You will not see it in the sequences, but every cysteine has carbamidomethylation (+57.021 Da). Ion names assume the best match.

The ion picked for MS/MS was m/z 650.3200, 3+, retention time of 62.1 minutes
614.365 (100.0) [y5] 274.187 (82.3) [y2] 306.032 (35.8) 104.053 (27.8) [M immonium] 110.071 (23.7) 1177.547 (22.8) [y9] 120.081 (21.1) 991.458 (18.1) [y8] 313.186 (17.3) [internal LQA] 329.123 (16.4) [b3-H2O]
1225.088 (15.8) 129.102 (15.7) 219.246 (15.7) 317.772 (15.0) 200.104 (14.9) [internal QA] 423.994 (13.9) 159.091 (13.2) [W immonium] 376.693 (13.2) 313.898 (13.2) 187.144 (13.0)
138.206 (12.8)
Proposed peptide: MNTLQAIWMMDPKDVR (high)
Elemental formula: C84H137N23O24S3 | Monoisotopic mass: 1947.9369 Da | Backbone bonds with an ion: 4 of 15 | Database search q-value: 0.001 | Protein's organism: Homo sapiens | Observed mass: 1947.938 Da | Stretches of unproven order: M1-I7, M9-D11, P12-D14, V15-R16

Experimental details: The origin of the sample is Homo sapiens. Recorded for this sample: run type: fraction series; material: kidney cortex biopsy, pooled; fraction: gel slice 10. The protease here was trypsin. Analysis was carried out on Q Exactive HF.